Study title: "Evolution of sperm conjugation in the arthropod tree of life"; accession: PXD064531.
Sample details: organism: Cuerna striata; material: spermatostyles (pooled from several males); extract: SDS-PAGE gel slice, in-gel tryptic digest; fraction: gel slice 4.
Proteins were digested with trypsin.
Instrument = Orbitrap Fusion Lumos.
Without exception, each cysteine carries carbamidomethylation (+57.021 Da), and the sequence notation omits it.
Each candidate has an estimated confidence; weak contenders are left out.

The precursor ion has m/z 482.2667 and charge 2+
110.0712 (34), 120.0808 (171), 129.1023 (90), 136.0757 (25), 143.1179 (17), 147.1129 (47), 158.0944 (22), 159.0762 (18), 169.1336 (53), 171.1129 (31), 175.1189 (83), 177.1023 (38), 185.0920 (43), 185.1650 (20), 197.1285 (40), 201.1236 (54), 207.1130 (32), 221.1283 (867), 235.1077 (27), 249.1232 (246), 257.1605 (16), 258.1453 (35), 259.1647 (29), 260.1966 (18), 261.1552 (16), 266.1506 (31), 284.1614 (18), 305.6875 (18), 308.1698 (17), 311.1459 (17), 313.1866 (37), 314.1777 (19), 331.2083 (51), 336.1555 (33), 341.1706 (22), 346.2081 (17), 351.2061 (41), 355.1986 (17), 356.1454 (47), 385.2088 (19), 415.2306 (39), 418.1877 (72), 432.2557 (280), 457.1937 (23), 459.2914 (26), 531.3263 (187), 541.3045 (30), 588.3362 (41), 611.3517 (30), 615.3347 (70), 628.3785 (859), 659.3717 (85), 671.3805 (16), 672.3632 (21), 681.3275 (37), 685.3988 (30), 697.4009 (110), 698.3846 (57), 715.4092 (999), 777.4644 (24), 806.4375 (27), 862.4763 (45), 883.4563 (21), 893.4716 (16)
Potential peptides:
  TFSPVTGVR (confidence 99%)
Formula: C43H70N12O13 | Matched intensity: 80% | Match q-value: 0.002 | Peptide ends: one end was not made by the enzyme | Stretches of unproven order: G7-V8
Fragment annotation:
y1 175.1189
y3 331.2083
y4 432.2557
y5 531.3263
y6 628.3785
y7 715.4092
y8 862.4763
b2 249.1232
b3 336.1555
y1-17 158.0944
y2-17 257.1605
y4-17 415.2306
y6-17 611.3517
y6-18^2 305.6875
y7-18 697.4009
y7-17 698.3846
a2 221.1283
int TG 159.0762
int PV-28 169.1336
int SP 185.0920
int PV 197.1285
int VT 201.1236
int FS-28 207.1130
int FS 235.1077
int VTG 258.1453
int SPV-18 266.1506
int SPV 284.1614
int PVTG 355.1986
int SPVT 385.2088
F immonium 120.0808